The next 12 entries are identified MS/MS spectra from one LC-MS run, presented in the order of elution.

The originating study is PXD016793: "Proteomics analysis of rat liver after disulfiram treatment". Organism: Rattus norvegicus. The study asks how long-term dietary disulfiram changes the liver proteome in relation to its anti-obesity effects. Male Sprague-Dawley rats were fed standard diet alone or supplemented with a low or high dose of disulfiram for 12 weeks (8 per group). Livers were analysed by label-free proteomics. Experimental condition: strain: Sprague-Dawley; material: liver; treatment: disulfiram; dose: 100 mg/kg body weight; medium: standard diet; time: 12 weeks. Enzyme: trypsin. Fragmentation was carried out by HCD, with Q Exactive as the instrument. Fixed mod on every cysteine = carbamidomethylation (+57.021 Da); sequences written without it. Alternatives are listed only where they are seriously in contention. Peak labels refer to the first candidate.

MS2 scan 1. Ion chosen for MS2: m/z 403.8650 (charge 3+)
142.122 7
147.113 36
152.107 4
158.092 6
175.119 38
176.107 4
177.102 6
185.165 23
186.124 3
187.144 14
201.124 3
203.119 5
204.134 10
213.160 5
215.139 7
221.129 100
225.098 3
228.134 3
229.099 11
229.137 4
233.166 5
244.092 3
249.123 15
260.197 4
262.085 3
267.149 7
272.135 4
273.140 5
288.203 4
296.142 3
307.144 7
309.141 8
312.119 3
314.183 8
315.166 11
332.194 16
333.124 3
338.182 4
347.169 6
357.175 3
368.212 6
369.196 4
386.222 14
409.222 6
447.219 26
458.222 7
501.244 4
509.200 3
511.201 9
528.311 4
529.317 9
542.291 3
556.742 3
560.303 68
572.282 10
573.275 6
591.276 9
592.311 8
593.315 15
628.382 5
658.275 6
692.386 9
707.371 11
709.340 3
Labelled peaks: y1 +R = 175.12, y3 +AY = 409.22, y4 +Y = 572.28, y5 +H = 709.34, b2 +HS = 225.10, b3 +L = 338.18, b4 +Y = 501.24, y1-NH3 = 158.09
Best match: HSLYHYAYR (good)
Monoisotopic mass: 1208.5727 Da | Backbone bonds with an ion: 6 of 8 | Order not shown by the fragments: H1-S2, A7-Y8
Likely co-fragmented peptide: TFIDQGK [z=2] - y1 = 147.11, y2 = 204.13, b2 = 249.12, y3 = 332.19, y4 = 447.22, y5 = 560.30, y6 = 707.37

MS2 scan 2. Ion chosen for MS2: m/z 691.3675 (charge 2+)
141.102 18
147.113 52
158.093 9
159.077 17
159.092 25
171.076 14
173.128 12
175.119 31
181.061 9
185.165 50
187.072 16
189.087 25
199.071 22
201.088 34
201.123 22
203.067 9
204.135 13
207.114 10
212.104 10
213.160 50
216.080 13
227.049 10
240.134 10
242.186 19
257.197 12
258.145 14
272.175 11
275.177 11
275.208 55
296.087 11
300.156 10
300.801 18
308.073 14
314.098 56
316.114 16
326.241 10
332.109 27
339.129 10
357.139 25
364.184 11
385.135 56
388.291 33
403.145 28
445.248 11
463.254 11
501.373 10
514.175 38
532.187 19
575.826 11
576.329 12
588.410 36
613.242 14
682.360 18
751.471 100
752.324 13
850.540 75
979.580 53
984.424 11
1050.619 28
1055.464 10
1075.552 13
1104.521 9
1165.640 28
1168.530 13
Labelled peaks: y1 +K = 147.11, y2 +K = 275.21, y3 +I = 388.29, y4 +I = 501.37, y5 +S = 588.41, y6 +Y = 751.47, y7 +V = 850.54, y8 +E = 979.58, y9 +A = 1050.62, y10 +D = 1165.64, b3 +ESD = 332.11, b4 +A = 403.15, b5 +E = 532.19, y2-H2O = 257.20, b2-H2O = 199.07, b3-H2O = 314.10, b4-H2O = 385.14, b5-H2O = 514.18, b6-H2O = 613.24, a2 = 189.09, precursor-H2O++ = 682.36, DA-CO internal = 159.08, SI-CO internal = 173.13, DA internal = 187.07, AE internal = 201.09, SI internal = 201.12, SD internal = 203.07, IK internal = 242.19, AEV internal = 300.16, DAE internal = 316.11, YSI internal = 364.18, VYSI internal = 463.25
Best match: ESDAEVYSIIKK (firm)
Monoisotopic mass: 1380.7137 Da | Backbone bonds with an ion: 10 of 11 | Order not shown by the fragments: E1-S2

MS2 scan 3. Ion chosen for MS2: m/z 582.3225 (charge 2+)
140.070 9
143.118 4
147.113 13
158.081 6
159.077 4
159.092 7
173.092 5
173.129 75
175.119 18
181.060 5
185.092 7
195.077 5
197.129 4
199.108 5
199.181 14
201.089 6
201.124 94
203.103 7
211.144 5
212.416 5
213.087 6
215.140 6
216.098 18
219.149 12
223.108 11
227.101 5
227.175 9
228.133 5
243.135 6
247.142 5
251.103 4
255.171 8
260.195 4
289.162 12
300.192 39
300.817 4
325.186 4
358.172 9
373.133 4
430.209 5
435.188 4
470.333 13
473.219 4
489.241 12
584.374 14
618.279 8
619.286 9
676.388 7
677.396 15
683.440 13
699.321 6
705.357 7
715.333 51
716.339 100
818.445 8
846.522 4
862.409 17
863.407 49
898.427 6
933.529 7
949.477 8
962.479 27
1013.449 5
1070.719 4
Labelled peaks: y1 +K = 147.11, y2 +I = 260.20, y4 +PI = 470.33, y5 +N = 584.37, y6 +V = 683.44, y7 +Y = 846.52, y8 +S = 933.53, b2-H2O = 213.09, a2 = 203.10
Best match: ETSYVNPIIK (good)
Monoisotopic mass: 1162.6234 Da | Backbone bonds with an ion: 7 of 9 | Order not shown by the fragments: E1-T2, P7-I8
Likely co-fragmented peptide: SLVFPEAENR [z=2] - y1 = 175.12, b2 = 201.12, y2 = 289.16, b3 = 300.19, y4 = 489.24, y5 = 618.28, y6 = 715.33

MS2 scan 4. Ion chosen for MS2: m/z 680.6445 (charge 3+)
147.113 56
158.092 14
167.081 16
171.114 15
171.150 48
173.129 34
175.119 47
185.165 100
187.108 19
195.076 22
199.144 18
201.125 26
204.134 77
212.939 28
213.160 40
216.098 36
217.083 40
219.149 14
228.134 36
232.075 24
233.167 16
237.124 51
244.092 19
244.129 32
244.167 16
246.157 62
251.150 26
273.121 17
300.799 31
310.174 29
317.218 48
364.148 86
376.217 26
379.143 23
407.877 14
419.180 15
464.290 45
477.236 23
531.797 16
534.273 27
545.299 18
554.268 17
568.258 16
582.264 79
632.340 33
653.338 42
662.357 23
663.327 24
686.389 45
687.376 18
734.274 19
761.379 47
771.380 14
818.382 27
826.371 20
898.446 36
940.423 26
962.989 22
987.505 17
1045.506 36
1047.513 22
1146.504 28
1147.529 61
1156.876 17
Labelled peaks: y1 +R = 175.12, y2 +A = 246.16, y5 +GLE = 545.30, y6 +S = 632.34, y7 +E = 761.38, y8 +H = 898.45, y9 +F = 1045.51, b3 +SGV = 244.13, y1-NH3 = 158.09, y14-NH3++ = 826.37
Best match: SGVQM[Oxidation]NTNFFHESGLEAR (good)
Monoisotopic mass: 2038.9167 Da | Backbone bonds with an ion: 8 of 17 | Order not shown by the fragments: S1-V3, Q4-F9, G14-E16

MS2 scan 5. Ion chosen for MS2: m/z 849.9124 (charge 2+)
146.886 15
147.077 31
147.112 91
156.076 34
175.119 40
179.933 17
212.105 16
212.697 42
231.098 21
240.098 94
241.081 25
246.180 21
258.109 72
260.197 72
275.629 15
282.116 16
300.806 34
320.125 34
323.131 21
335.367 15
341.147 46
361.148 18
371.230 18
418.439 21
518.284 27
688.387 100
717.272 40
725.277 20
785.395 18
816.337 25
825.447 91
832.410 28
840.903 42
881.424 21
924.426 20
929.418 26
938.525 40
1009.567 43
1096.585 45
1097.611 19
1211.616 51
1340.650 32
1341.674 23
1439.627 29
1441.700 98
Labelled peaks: y1 +K = 147.11, y2 +L = 260.20, y4 +EE = 518.28, y6 +GI = 688.39, y7 +H = 825.45, y8 +L = 938.53, y9 +A = 1009.57, y10 +S = 1096.59, y11 +D = 1211.62, y12 +E = 1340.65, y13 +T = 1441.70, y14++ +Q = 785.40, b2 +EQ = 258.11, b13 = 1439.63, y3-H2O = 371.23, b2-H2O = 240.10, b2-NH3 = 241.08, b3-H2O = 341.15, precursor-H2O++ = 840.90, TE internal = 231.10
Best match: EQTEDSALHGIEELK (firm)
Monoisotopic mass: 1697.8108 Da | Backbone bonds with an ion: 12 of 14 | Order not shown by the fragments: G10-I11

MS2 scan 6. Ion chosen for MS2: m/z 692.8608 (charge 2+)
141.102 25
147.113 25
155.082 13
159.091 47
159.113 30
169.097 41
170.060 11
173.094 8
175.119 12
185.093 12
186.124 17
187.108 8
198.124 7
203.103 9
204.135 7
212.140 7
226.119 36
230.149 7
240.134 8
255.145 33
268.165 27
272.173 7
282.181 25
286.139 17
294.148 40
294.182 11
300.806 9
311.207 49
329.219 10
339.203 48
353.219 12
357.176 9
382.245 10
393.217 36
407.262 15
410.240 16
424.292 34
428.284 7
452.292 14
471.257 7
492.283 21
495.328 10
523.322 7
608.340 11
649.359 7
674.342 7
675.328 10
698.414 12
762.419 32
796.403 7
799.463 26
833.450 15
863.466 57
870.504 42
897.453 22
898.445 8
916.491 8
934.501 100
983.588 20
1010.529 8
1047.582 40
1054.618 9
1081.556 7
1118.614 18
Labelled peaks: y1 +K = 147.11, y6 = 649.36, y7 +M[Oxidation] = 796.40, y8 +T = 897.45, y9 +L = 1010.53, y10 +A = 1081.56, b2 +TT = 203.10, y8-CH4SO = 833.45, b2-H2O = 185.09, b3-H2O = 286.14, b4-H2O = 357.18
Best match: TTTALTM[Oxidation]FNAGIK (good)
Monoisotopic mass: 1383.7068 Da | Backbone bonds with an ion: 7 of 12 | Order not shown by the fragments: F8-I12
Likely co-fragmented peptide: LGPALATGNVVVM[Oxidation]K [z=2] - b3 = 268.17, y2 = 294.15, b4 = 339.20, y3 = 393.22, y4 = 492.28, b6 = 523.32, y7 = 762.42, y8 = 863.47, y9 = 934.50, y10 = 1047.58

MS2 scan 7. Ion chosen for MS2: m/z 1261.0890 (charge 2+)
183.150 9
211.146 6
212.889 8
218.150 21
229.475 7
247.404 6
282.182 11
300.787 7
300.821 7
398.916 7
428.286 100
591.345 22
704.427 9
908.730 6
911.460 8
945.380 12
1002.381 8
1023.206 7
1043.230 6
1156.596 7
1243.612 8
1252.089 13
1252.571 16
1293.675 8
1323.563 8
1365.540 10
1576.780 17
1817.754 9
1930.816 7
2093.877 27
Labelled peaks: y2 +AK = 218.15, y4 +PI = 428.29, y5 +Y = 591.35, y6 +L = 704.43, y9 +WHE = 1156.60, y10 +H = 1293.68, y13 +GPE = 1576.78, b8 = 945.38, b9 +G = 1002.38, b12 +PEH = 1365.54, b15 +WHE = 1817.75, b16 +L = 1930.82, b17 +Y = 2093.88, precursor-H2O++ = 1252.09, precursor-NH3++ = 1252.57, PIA internal = 282.18
Best match: EWGYASHNGPEHWHELYPIAK (good)
Monoisotopic mass: 2520.1611 Da | Backbone bonds with an ion: 8 of 20 | Order not shown by the fragments: E1-N8, P10-E11, W13-E15, P18-I19, A20-K21

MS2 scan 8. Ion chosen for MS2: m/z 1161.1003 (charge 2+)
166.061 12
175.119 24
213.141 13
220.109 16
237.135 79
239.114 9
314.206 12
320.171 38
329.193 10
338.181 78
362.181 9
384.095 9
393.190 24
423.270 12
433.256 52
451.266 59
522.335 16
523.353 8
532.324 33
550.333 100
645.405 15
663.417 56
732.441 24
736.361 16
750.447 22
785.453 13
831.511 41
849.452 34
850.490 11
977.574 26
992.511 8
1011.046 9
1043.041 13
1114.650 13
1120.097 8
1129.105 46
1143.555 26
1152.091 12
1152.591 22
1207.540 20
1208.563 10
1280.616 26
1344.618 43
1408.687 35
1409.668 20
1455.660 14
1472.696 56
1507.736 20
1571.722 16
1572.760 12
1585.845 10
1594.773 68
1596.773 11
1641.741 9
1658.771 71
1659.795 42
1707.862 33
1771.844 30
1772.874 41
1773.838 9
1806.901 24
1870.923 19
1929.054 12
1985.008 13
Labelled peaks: y1 +R = 175.12, y3 +AM[Oxidation] = 393.19, y6 +TLE = 736.36, y7 +I = 849.45, y10 +NED = 1207.54, y11 +H = 1344.62, y12 +Q = 1472.70, y13 +V = 1571.72, y14 +S = 1658.77, y15 +I = 1771.84, y16 +V = 1870.92, y17++ +I = 992.51, y18++ +T = 1043.04, b2 +VH = 237.14, b3 +T = 338.18, b4 +I = 451.27, b5 +V = 550.33, b6 +I = 663.42, b7 +S = 750.45, b9 +VQ = 977.57, b10 +H = 1114.65, b14 = 1585.85, y3-CH4SO = 329.19, y7-CH4SO = 785.45, y10-CH4SO = 1143.56, y11-CH4SO = 1280.62, y12-CH4SO = 1408.69, y12-NH3 = 1455.66, y13-CH4SO = 1507.74, y14-CH4SO = 1594.77, y14-NH3 = 1641.74, y15-CH4SO = 1707.86, b3-H2O = 320.17, b4-H2O = 433.26, b5-H2O = 532.32, b6-H2O = 645.41, b7-H2O = 732.44, b8-H2O = 831.51, a4 = 423.27, a5 = 522.34, precursor-H2O++ = 1152.09, precursor-NH3++ = 1152.59, HT internal = 239.11, TIV internal = 314.21
Best match: VHTIVISVQHNEDITLEAM[Oxidation]R (firm)
Monoisotopic mass: 2320.1845 Da | Backbone bonds with an ion: 13 of 19 | Order not shown by the fragments: V1-H2, N11-D13, T15-E17, A18-M19

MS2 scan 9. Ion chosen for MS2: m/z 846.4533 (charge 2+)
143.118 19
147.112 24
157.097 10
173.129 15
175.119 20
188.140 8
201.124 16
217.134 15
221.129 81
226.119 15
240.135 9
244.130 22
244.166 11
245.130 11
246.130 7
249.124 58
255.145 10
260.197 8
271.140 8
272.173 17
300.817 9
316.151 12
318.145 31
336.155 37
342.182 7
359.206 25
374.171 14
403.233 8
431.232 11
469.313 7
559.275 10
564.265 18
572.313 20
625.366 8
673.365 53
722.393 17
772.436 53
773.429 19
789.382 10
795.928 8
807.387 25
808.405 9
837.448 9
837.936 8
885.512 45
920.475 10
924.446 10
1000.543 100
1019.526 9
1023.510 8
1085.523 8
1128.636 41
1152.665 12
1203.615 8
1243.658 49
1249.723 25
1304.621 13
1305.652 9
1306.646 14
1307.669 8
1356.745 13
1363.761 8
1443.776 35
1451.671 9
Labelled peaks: y1 +R = 175.12, y2 +P = 272.17, y3 +S = 359.21, y5 +NV = 572.31, y6 +T = 673.37, y7 +V = 772.44, y8 +I = 885.51, y9 +D = 1000.54, y10 +K = 1128.64, y11 +D = 1243.66, y12 +L = 1356.75, y13 +S = 1443.78, y13++ = 722.39, y14++ +F = 795.93, b2 +TF = 249.12, b3 +S = 336.16, b5 +LD = 564.27, b7 +KD = 807.39, b8 +I = 920.48, b9 +V = 1019.53, y2-NH3 = 255.15, y3-NH3 = 342.18, b3-H2O = 318.15, b4-H2O = 431.23, b7-H2O = 789.38, a2 = 221.13, precursor-H2O++ = 837.45, precursor-NH3++ = 837.94, SL-CO internal = 173.13, SL internal = 201.12, DK internal = 244.13, SLD internal = 316.15
Best match: TFSLDKDIVTNVSPR (firm)
Monoisotopic mass: 1690.8890 Da | Backbone bonds with an ion: 13 of 14 | Order not shown by the fragments: N11-V12

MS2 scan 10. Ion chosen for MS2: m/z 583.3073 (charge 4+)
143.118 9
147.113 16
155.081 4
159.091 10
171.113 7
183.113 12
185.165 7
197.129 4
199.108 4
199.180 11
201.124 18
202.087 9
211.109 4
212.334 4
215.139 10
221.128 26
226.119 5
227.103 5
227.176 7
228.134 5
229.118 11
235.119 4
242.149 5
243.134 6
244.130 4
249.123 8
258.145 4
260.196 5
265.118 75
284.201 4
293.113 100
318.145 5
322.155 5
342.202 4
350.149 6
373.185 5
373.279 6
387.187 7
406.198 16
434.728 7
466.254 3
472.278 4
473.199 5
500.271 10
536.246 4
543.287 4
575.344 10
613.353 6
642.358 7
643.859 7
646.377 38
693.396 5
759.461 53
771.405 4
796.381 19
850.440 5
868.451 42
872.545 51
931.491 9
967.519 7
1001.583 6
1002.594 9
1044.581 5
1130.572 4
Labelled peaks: y1 +K = 147.11, y8++ = 466.25, y9 +L = 1044.58, y11++ +EL = 643.86, y12++ +V = 693.40, b2 +EV = 229.12, b3 +L = 342.20, y2-H2O = 258.15, b2-H2O = 211.11, b7-H2O = 796.38, a2 = 201.12
Best match: EVLDKNDMVELLGPRPFTEK (good)
Monoisotopic mass: 2329.1988 Da | Backbone bonds with an ion: 7 of 19 | Order not shown by the fragments: E1-V2, D4-M8, E10-L11, G13-E19
Likely co-fragmented peptide: YEILASDLLK [z=2] - y2 = 260.20, b2 = 293.11, y3 = 373.28, b3 = 406.20, y6 = 646.38, y7 = 759.46, y8 = 872.55, y9 = 1001.58

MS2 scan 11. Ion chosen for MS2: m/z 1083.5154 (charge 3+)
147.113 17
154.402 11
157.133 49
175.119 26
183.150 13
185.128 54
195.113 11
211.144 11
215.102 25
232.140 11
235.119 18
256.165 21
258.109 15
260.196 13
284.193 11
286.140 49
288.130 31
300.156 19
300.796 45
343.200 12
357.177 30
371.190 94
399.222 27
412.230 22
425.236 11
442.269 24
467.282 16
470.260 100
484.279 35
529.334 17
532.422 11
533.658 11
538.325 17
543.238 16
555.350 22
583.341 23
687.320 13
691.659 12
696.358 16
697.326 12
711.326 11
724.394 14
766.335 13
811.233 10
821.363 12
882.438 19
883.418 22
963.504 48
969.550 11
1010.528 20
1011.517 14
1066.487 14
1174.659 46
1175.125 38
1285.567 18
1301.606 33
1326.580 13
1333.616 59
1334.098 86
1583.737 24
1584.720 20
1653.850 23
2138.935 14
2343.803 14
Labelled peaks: y1 +K = 147.11, y3 +HQ = 412.23, y5 +FH = 696.36, y6 +W = 882.44, y7 +K = 1010.53, y12 = 1583.74, y22++ = 1333.62, b2 +AI = 185.13, b3 +V = 284.19, b4 +D = 399.22, b5 +A = 470.26, b6 +L = 583.34, y22-CH4SO++ = 1301.61, a2 = 157.13, a5 = 442.27, a6 = 555.35, VDA internal = 286.14, DAL internal = 300.16, VDK internal = 343.20
Best match: AIVDALPPPCESACALPM[Oxidation]DVDKWFHHQK (good)
Monoisotopic mass: 3247.5253 Da | Backbone bonds with an ion: 11 of 27 | Order not shown by the fragments: A1-I2, P7-L16, P17-D21, F24-H25, H26-Q27

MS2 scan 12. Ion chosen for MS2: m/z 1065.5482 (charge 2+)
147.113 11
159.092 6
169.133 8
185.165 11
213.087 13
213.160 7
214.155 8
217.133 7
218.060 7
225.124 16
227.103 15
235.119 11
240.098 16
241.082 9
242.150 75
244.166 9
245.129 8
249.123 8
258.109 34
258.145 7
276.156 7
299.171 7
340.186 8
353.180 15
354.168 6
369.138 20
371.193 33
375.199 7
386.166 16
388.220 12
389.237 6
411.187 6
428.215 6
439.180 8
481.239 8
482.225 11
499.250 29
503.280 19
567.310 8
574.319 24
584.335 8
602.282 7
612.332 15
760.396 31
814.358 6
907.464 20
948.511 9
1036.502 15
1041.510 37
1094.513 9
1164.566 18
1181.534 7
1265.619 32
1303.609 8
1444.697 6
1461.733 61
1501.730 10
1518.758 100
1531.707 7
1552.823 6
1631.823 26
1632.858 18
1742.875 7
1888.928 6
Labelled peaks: y1 +K = 147.11, y2 +E = 276.16, y3 +L = 389.24, y4 +N = 503.28, y5 +A = 574.32, y6 +W = 760.40, y7 +F = 907.46, y8 +E = 1036.50, y9 +Q = 1164.57, y10 +T = 1265.62, y12 +PV = 1461.73, y13 +G = 1518.76, y14 +L = 1631.82, y16 +EQ = 1888.93, b2 +LQ = 242.15, b3 +E = 371.19, b4 +Q = 499.25, b5 +L = 612.33, y2-H2O = 258.15, y12-NH3 = 1444.70, y13-NH3 = 1501.73, y15-NH3 = 1742.88, b2-NH3 = 225.12, b3-H2O = 353.18, b3-NH3 = 354.17, b4-H2O = 481.24, b4-NH3 = 482.23, b9-H2O = 948.51, a2 = 214.16, a5 = 584.34, QE-H2O internal = 240.10, QE internal = 258.11, QLG internal = 299.17, QEQ internal = 386.17, EQLG internal = 428.22, imm W = 159.09
Best match: LQEQLGPVTQEFWANLEK (firm)
Monoisotopic mass: 2129.0793 Da | Backbone bonds with an ion: 15 of 17 | Order not shown by the fragments: L1-Q2, P7-V8